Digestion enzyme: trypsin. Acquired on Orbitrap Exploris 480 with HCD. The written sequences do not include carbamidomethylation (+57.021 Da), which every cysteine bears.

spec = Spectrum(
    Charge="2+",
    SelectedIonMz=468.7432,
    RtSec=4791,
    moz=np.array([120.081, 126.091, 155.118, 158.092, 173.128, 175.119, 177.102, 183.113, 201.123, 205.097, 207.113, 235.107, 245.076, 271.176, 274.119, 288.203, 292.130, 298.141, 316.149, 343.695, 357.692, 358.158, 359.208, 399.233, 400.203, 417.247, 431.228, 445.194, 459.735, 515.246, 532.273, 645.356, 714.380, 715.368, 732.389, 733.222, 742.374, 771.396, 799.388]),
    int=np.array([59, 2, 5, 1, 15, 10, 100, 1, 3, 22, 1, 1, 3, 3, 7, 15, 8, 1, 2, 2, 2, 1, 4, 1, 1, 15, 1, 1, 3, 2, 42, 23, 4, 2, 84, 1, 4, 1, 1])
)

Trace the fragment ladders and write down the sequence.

The precursor appears at m/z 468.7432 with charge 2+; its neutral mass is 935.472 Da.

y series, C-terminal residue first, counted from water plus a proton (19.018):
y1 175.119: +156.101 = R
y2 288.203: +113.084 = L/I
y3 417.247: +129.044 = E
y4 532.273: +115.026 = D
y5 645.356: +113.083 = L/I
y6 732.389: +87.033 = S
Beyond the last y ion, up to the whole peptide (MH+): 204.09 = possibly F + G (order not shown)

The b ions, taken from the N-terminus, build up from a proton (1.007):
b2 205.097: +204.090 = possibly F + G (order not shown)
b3 292.130: +87.033 = S

Together the steps give <gap 204.090>SLDELR, with each open stretch written as its mass. L stands for leucine or isoleucine, which have the same mass.

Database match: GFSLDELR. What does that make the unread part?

- GF: calculated 204.090, observed 204.090
Peptide mass: 935.471 Da (calculated).

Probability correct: 0.99
Fragment matches: 175.119 y1, 288.203 y2, 417.247 y3, 532.273 y4, 645.356 y5, 732.389 y6, 205.097 b2, 292.130 b3, 158.092 y1-NH3, 271.176 y2-NH3, 399.233 y3-H2O, 515.246 y4-NH3, 714.380 y6-H2O, 715.368 y6-NH3, 357.692 y6-H2O^2, 431.228 y7-H2O^2, 274.119 b3-H2O, 177.102 a2, 459.735 prec-H2O^2, 173.128 internal SL-CO, 183.113 internal SL-H2O, 201.123 internal SL, 207.113 internal FS-CO, 235.107 internal FS, 245.076 internal DE, 298.141 internal SLD-H2O, 316.149 internal SLD, 358.158 internal LDE, 445.194 internal SLDE, 120.081 Imm-F